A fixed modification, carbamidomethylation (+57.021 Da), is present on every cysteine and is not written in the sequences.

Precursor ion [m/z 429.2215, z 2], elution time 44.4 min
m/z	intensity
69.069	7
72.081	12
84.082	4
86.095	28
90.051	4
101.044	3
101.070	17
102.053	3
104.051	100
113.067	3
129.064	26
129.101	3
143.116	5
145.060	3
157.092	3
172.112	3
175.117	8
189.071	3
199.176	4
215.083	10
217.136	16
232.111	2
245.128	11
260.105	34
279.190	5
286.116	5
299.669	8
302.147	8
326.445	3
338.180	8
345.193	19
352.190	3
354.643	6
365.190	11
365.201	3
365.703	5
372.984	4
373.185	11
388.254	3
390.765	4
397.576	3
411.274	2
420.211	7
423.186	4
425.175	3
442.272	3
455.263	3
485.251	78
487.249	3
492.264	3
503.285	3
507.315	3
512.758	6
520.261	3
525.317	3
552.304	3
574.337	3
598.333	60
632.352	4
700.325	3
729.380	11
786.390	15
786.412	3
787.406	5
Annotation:
175.117: y1
338.180: y2
485.251: y3
598.333: y4
299.669: y4^2
729.380: y5
365.190: y5^2
786.390: y6
129.064: b2
260.105: b3
373.185: b4
520.261: b5
101.070: a2
232.111: a3
345.193: a4
492.264: a5
420.211: precursor-H2O^2
86.095: immonium L/I
104.051: immonium M
Best hit: AGMIFYR, 95% / GAMIFYR, 5%
Different peptides fit this precursor.
Modified residues: none; Molecular formula: C40H60N10O9S; Matched intensity: 69%; Cleavages seen: 6 of 6; Source protein: Serine hydroxymethyltransferase (L484_026837, W9RUJ2); Neutral mass: 856.428 Da; Residues the ladder does not order: none

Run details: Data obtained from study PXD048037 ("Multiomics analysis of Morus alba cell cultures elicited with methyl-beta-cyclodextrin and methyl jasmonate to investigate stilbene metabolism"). Sample source (organism): Morus alba. Sample conditions: material: suspension culture cells; extract: total protein, phenol extraction, tryptic digest. Proteolytic enzyme: trypsin. Acquisition details: instrument 6550 iFunnel Q-TOF LC/MS, fragmentation CID.